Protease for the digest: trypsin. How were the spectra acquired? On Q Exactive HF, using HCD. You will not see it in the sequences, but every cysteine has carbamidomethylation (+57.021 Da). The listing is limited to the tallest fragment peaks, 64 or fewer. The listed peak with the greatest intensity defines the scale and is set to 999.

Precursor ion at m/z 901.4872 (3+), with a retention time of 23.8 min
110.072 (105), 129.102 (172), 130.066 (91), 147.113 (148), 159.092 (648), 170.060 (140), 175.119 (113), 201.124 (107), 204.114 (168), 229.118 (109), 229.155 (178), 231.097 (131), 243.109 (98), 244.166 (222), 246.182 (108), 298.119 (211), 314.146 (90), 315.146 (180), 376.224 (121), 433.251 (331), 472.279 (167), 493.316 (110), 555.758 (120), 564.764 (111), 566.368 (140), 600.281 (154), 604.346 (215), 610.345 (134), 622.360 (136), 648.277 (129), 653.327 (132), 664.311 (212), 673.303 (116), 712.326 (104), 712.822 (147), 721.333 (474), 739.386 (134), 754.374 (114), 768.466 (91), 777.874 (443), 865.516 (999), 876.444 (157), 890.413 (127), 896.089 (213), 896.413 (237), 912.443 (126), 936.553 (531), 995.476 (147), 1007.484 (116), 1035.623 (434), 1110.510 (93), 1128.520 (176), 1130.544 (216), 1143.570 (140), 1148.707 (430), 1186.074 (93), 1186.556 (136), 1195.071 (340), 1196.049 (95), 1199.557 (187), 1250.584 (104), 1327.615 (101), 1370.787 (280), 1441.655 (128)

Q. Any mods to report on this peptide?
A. Modifications to report: none.

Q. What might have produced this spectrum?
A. TELTHATSASEAQNILVAPGPIKEPK [very strong]

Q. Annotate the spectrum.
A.
m/z 147.11: y1 +K
m/z 244.17: y2 +P
m/z 768.47: y7
m/z 865.52: y8 +P
m/z 936.55: y9 +A
m/z 1035.62: y10 +V
m/z 1148.71: y11 +L
m/z 231.10: b2 +TE
m/z 653.33: b6
m/z 754.37: b7 +T
m/z 912.44: b9 +SA
m/z 1128.52: b11 +SE
m/z 564.76: b11^2+
m/z 1199.56: b12 +A
m/z 600.28: b12^2+
m/z 1327.62: b13 +Q
m/z 664.31: b13^2+
m/z 1441.66: b14 +N
m/z 721.33: b14^2+
m/z 777.87: b15^2+ +I
m/z 129.10: y1-H2O
m/z 376.22: y7-NH3^2+
m/z 1110.51: b11-H2O
m/z 555.76: b11-H2O^2+
m/z 712.33: b14-H2O^2+
m/z 712.82: b14-NH3^2+
m/z 243.11: int(QN)
m/z 314.15: int(AQN)
m/z 493.32: int(PGPIK)
m/z 622.36: int(PGPIKE)
m/z 110.07: immonium H

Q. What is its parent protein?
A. Protein GVP36 (GVP36, P40531), residues 107 to 132.

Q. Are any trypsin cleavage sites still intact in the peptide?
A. 1 found, after K23.

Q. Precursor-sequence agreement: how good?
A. The m/z should be 901.4835 in theory, so the error is +4.1 ppm.